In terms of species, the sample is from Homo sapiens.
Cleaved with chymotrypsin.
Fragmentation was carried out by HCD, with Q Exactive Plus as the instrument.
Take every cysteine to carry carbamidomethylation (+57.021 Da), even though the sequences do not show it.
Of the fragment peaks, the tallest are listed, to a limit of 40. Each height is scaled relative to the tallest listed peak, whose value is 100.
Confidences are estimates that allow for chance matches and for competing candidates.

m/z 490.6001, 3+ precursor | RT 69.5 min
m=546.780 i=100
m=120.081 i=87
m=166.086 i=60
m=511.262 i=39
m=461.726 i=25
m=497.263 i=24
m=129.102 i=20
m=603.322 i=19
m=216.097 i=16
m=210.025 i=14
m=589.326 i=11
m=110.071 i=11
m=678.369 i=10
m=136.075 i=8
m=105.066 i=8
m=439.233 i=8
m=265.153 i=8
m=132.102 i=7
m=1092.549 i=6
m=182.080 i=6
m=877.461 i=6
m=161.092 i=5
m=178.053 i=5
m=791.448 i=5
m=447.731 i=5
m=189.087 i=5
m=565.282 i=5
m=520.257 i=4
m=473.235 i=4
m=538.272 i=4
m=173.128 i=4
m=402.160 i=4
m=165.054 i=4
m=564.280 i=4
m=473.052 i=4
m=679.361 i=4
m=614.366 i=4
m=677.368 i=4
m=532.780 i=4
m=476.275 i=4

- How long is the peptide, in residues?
  A total of 13 residues.

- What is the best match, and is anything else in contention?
  SQADVHRQVAIVF
Conf.: confident

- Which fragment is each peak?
  166.086 -> y1, 265.153 -> y2, 216.097 -> b2, 402.160 -> b4, 461.726 -> b8++, 511.262 -> b9++, 1092.549 -> b10, 546.780 -> b10++, 603.322 -> b11++, 110.071 -> imm H, 120.081 -> imm F

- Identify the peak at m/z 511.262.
  You are looking at b9++ at m/z 511.262, which corresponds to the first 9 residues (SQADVHRQV), charge 2+.